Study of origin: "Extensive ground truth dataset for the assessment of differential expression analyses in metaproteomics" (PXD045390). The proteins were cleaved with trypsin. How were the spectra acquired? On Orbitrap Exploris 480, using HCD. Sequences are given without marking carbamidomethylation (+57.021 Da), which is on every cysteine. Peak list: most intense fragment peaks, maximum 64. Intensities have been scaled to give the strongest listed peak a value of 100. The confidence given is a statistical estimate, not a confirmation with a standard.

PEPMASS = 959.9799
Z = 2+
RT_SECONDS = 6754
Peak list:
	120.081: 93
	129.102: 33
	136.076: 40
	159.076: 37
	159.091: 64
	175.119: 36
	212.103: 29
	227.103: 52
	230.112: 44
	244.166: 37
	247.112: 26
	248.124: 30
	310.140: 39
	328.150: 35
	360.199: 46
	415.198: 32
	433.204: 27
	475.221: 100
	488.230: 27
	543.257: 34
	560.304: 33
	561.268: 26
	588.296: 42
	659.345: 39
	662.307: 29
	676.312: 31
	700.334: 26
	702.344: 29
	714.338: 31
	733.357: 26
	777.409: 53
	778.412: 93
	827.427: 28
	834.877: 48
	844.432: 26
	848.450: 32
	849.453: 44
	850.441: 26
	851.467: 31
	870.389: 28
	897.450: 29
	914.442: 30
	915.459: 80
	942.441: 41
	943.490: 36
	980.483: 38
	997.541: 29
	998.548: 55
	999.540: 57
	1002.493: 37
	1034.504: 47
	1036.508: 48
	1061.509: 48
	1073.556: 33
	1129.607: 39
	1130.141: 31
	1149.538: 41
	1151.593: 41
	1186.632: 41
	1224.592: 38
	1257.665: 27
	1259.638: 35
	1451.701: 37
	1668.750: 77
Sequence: M(ox)VLDIAGQASALATQGQSAA
Estimated probability: 99%
Lower-ranked matches: none
PTMs: oxidation on M1
Chemical formula: C79H135N23O30S
Backbone bonds with an ion: 13 of 19
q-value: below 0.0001
Measured neutral mass: 1917.945 Da
Stretches of unproven order: M1-V2, G7-Q8, A11-L12, G16-Q17, S18-A20
Fragment matches:
- 230.112: y3-H2O
- 247.112: b2
- 248.124: y3
- 360.199: b3
- 415.198: y5-H2O
- 433.204: y5
- 475.221: b4
- 543.257: y6-H2O
- 561.268: y6
- 588.296: b5
- 659.345: b6
- 662.307: y7
- 733.357: y8
- 844.432: b8
- 851.467: b9-CH4SO
- 897.450: b9-H2O
- 915.459: b9
- 1002.493: b10
- 1186.632: b12
- 1257.665: b13